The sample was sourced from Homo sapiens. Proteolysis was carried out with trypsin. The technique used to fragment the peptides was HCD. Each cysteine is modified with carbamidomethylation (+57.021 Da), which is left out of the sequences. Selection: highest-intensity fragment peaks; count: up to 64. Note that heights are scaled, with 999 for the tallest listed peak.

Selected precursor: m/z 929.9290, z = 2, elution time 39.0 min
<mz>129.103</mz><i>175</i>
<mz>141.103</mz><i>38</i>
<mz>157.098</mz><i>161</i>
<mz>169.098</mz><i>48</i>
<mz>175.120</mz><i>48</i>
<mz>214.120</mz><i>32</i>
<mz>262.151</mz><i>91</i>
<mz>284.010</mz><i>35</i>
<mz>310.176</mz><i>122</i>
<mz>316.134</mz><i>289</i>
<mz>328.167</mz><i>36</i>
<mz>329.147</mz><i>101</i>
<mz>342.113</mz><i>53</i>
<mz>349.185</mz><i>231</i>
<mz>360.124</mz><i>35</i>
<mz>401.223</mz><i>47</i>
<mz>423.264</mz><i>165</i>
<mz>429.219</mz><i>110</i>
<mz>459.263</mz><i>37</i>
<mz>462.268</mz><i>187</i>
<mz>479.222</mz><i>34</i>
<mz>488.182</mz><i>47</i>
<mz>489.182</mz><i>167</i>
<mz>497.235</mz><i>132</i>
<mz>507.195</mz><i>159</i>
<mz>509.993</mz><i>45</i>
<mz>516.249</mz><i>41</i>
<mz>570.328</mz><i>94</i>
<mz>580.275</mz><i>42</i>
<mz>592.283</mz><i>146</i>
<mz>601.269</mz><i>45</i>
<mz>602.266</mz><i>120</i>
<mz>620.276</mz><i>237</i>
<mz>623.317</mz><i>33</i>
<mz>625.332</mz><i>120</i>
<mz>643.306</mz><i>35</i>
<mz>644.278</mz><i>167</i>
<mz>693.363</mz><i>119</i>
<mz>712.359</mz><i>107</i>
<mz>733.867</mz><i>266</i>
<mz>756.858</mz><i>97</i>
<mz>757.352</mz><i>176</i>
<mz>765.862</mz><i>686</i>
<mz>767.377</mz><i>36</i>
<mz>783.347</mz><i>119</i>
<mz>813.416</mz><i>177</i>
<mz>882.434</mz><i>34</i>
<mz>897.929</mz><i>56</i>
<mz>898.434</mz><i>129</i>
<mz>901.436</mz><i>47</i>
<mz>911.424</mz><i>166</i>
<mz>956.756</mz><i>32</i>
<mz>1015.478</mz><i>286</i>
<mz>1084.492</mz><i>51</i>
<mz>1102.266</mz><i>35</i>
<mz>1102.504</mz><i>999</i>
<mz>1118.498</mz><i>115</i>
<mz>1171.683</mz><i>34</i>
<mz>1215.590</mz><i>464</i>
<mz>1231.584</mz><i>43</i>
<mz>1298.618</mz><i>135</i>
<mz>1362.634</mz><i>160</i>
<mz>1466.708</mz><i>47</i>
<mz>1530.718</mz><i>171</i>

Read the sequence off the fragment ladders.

Converting the precursor at m/z 929.9290 (2+) to neutral mass gives 1857.843 Da.

The y series is read from the C-terminus and starts from water plus a proton (19.018):
y1 175.120: +156.102 = R
y2 262.151: +87.031 = S
y3 349.185: +87.034 = S
y4 462.268: +113.083 = L/I
y5 625.332: +163.064 = Y
y6 712.359: +87.027 = S
y7 813.416: +101.057 = T
y9 1015.478: +202.062 = a gap (could be A + M, or D + S, in either order)
y10 1102.504: +87.026 = S
y11 1215.590: +113.086 = L/I
y12 1362.634: +147.044 = M(+15.99)
y14 1530.718: +168.084 = a gap (could be A + P, in either order)
MH+ minus the last y ion: 328.13 = an open gap

With a proton (1.007) as the starting point, the b ladder from the N-terminus reads:
b? 157.098: +156.091 = a gap (could be R, or G + V, in either order)
b? 214.120: +57.022 = G
b? 329.147: +115.027 = D
b? 497.235: +168.088 = a gap (could be A + P, in either order)
b? 644.278: +147.043 = M(+15.99)
b? 757.352: +113.074 = L/I

From these steps alone: {156.091}GD{168.088}M(ox)LS{202.062}TSYLSSR. I and L are not distinguished.

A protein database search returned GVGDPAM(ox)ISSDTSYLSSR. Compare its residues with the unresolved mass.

- GV: calculated 156.090, observed 156.091
- PA: calculated 168.090, observed 168.088
- SD: calculated 202.059, observed 202.062
Calculated mass 1857.841 Da; observed 1857.843 Da.

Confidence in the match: confident
Interpreted peaks: {"175.120": "y1", "262.151": "y2", "349.185": "y3", "462.268": "y4", "625.332": "y5", "712.359": "y6", "813.416": "y7", "1015.478": "y9", "1102.504": "y10", "1215.590": "y11", "1362.634": "y12", "1530.718": "y14", "765.862": "y14²⁺", "157.098": "b2", "214.120": "b3", "329.147": "b4", "497.235": "b6", "644.278": "b7", "757.352": "b8", "911.424": "y8-NH3", "1084.492": "y10-H2O", "1466.708": "y14-CH4SO", "733.867": "y14-CH4SO²⁺", "756.858": "y14-H2O²⁺", "479.222": "b6-H2O", "580.275": "b7-CH4SO", "693.363": "b8-CH4SO", "129.103": "a2", "897.929": "p-CH4SO²⁺", "141.103": "internal PA-CO", "169.098": "internal PA", "316.134": "internal PAM(ox)", "429.219": "internal PAM(ox)I", "516.249": "internal PAM(ox)IS"}